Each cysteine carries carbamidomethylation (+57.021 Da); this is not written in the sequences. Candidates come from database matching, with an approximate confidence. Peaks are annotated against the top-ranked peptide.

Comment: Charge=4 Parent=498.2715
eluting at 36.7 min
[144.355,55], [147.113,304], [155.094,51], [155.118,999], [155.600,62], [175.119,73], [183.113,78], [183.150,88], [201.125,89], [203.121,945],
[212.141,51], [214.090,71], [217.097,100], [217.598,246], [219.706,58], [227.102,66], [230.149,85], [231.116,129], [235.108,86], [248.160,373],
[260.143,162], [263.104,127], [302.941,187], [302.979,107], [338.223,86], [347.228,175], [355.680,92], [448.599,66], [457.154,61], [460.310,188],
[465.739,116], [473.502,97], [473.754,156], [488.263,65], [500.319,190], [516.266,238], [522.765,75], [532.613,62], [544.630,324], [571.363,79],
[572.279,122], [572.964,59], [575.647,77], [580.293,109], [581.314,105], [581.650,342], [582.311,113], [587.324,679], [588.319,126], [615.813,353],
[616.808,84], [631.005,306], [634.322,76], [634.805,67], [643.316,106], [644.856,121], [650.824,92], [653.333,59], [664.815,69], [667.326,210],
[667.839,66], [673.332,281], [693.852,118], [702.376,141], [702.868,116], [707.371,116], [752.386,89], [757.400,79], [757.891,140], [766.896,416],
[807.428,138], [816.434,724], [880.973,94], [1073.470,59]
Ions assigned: 147.11 [y1], 183.11 [int(VT-H2O)], 201.13 [int(VT)], 203.12 [a2], 230.15 [y2-H2O], 231.12 [b2], 248.16 [y2], 260.14 [int(MK)], 338.22 [y6++], 347.23 [y3], 460.31 [y4], 473.50 [y17++++], 473.75 [y17++++ isotope], 522.77 [b9++], 544.63 [y15+++], 581.65 [b16+++], 587.32 [b5], 631.01 [y17+++], 644.86 [y12++], 693.85 [y13-NH3++], 702.38 [y13++], 757.89 [y14-H2O++], 766.90 [y14++], 807.43 [y15-H2O++], 816.43 [y15++]
Proposed peptide: VMKVEDREGPSSSKLVTK (99%)
Modified residues: none
Molecular formula: C84H148N24O29S
Calculated monoisotopic mass: 1989.0565 Da
Precursor error: +0.2 ppm
Matched intensity: 51%
Backbone bonds with an ion: 12 of 17
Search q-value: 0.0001
Organism: Homo sapiens
Residues the ladder does not order: R7-G9, P10-S12, S13-K14

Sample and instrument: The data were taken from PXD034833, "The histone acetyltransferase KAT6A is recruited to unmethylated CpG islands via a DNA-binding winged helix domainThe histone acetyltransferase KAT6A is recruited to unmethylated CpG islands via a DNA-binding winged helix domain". The sample was obtained from Homo sapiens. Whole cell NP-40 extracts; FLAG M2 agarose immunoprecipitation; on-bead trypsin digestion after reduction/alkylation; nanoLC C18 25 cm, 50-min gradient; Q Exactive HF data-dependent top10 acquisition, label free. The sample: strain: HEK293; material: cells; extract: FLAG immunoprecipitation. Enzyme used for proteolysis: trypsin. For these measurements the instrument was Q Exactive HF and fragmentation was done by HCD.